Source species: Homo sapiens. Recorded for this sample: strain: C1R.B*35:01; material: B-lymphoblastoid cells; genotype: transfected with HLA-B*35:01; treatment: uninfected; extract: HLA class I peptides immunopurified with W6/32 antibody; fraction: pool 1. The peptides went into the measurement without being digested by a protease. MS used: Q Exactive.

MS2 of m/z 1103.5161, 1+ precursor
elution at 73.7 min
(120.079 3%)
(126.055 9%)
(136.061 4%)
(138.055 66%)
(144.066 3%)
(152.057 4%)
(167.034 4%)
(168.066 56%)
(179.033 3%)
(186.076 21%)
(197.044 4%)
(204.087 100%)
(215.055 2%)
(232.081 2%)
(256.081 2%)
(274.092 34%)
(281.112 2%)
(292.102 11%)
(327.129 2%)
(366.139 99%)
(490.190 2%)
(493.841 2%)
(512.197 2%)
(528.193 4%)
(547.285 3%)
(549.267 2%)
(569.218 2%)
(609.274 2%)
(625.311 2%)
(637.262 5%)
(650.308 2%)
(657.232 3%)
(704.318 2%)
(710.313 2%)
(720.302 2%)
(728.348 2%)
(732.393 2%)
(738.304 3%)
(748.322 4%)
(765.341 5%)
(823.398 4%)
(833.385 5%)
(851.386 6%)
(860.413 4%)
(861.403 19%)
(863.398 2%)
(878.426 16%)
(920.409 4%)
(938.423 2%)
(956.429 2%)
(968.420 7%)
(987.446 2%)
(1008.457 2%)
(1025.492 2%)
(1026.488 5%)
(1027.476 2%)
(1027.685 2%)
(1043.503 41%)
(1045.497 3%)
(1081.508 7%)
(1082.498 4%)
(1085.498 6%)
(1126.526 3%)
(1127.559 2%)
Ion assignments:
- 851.386: b7
- 637.262: b5
- 833.385: b7-H2O
- 920.409: b8-H2O
- 823.398: a7
- 738.304: b6
- 120.079: imm(F)
- 938.423: b8
- 710.313: a6
- 956.429: y8
Candidate peptides:
  FPNDYTLSF (confidence 90%)
Mods: none | Chemical formula: C53H70N10O16 | Theoretical neutral mass: 1102.4971 Da | Explained intensity: 5% | Bond coverage: 5 of 8 | Protein: 1-phosphatidylinositol 4,5-bisphosphate phosphodiesterase gamma-2 (PLCG2, P16885) | Protein positions: 569-577